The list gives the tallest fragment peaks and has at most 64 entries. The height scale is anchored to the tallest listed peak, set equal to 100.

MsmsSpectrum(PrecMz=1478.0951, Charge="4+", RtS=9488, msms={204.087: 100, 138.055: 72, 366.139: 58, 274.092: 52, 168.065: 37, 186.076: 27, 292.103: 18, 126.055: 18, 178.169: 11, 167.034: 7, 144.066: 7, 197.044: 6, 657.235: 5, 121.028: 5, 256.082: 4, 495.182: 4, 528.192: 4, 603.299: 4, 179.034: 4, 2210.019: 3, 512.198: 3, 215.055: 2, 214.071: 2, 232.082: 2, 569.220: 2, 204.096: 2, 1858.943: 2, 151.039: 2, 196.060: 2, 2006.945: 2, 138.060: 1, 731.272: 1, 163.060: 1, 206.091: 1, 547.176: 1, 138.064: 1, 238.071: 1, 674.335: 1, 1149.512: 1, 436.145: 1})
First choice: no confident match

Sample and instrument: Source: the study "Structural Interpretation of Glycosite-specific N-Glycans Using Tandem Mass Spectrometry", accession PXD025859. Sample conditions: organism: Mus musculus; material: brain; treatment: untreated; extract: C18 desalting, MAX then HILIC glycopeptide enrichment. The sample was digested using trypsin. Instrument used: Orbitrap Fusion Lumos. Fragmentation used: HCD.